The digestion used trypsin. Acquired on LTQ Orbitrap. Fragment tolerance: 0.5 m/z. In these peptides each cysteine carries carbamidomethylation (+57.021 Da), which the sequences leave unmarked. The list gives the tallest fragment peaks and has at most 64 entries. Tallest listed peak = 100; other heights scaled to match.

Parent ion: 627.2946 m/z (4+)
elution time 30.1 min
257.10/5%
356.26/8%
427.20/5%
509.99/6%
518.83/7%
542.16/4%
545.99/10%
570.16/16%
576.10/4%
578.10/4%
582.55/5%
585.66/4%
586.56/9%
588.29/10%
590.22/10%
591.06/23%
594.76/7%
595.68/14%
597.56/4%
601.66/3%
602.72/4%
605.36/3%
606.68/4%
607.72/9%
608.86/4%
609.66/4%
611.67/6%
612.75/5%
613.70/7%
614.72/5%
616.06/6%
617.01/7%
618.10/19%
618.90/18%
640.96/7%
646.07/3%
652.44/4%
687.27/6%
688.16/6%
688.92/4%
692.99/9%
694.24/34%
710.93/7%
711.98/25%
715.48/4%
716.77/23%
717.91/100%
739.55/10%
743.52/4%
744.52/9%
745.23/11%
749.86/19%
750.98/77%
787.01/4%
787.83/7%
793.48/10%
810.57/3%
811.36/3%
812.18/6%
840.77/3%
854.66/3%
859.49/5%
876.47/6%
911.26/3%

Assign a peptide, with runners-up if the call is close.
1. AGQVACVAQGSGHTHSVGTICCSR[Label:13C(6)] (confident)

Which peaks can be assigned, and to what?
717.91 y20^3 | 750.98 y21^3 | 694.24 y19^3 | 570.16 b6-NH3 or y4-H2O | 588.29 y4 | 793.48 y22^3 | 739.55 y13^2 | 607.72 y17^3 | 356.26 b4 | 710.93 y12^2 | 859.49 y7 | 257.10 b3 | 427.20 b5 | 811.36 y15^2

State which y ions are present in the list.
y4, y7, y12, y13, y15, y17, y19, y20, y21 and y22.

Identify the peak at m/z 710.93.
m/z 710.93 is assigned as y12^2, that is, the last 12 residues (HTHSVGTICCSR), charge 2+.

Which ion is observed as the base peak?
It is y20^3 at m/z 717.91: the last 20 residues (ACVAQGSGHTHSVGTICCSR), charge 3+.

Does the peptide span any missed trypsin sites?
No missed sites.